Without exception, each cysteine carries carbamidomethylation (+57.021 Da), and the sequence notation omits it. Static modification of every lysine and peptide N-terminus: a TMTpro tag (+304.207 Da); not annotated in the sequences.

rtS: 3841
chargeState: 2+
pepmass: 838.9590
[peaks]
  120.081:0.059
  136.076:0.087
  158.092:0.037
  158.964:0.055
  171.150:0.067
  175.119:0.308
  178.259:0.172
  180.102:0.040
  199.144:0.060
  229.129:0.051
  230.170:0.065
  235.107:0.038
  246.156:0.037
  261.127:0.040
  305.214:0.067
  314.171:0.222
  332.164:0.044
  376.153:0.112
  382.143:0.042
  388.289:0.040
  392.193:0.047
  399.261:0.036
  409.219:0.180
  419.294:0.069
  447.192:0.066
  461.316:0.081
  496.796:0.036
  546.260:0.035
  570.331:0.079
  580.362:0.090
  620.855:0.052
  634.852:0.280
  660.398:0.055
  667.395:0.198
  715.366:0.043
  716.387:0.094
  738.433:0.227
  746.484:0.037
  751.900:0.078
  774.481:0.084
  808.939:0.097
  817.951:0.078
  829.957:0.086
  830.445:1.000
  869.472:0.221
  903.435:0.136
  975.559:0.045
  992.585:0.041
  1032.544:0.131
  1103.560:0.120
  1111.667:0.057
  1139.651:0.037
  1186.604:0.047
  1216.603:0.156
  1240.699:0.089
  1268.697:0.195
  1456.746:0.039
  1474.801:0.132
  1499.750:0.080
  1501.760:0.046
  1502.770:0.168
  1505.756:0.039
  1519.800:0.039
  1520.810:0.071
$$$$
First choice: RIAEFAFEYAR
Conf.: very strong, 99%
Lower-ranked matches: none close
PTMs: only the fixed ones
Molecular formula: C72[13C]7H118N18[15N]2O20
Precursor mass error: +1.6 ppm
Explained intensity: 55%
From protein: Isocitrate dehydrogenase [NAD] subunit alpha, mitochondrial (Idh3a, Q9D6R2)
Protein's organism: Mus musculus
Observed mass: 1675.903 Da
Stretches of unproven order: I2-E4, F5-A6
Explained peaks: 120.08 Imm-F, 136.08 Imm-Y, 158.09 y1-NH3, 175.12 y1, 229.13 y2-NH3, 235.11 internal YA, 246.16 y2, 305.21 tag ion, 314.17 internal IAE, 392.19 y3-NH3, 409.22 y3, 461.32 b1, 496.80 b6++, 570.33 b7++, 634.85 b8++, 716.39 b9++, 746.48 a4, 751.90 b10++, 774.48 b4, 829.96 precursor-H2O++, 830.45 precursor-NH3++, 903.44 y7, 975.56 b6-NH3, 992.59 b6, 1139.65 b7, 1216.60 y10, 1240.70 a8, 1268.70 b8

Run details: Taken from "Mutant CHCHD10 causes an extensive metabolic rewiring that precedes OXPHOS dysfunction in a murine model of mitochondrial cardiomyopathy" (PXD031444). The sample was sourced from Mus musculus. Experimental condition: material: heart. For digestion, trypsin was used. Note that the data were acquired on Orbitrap Fusion Lumos with HCD fragmentation.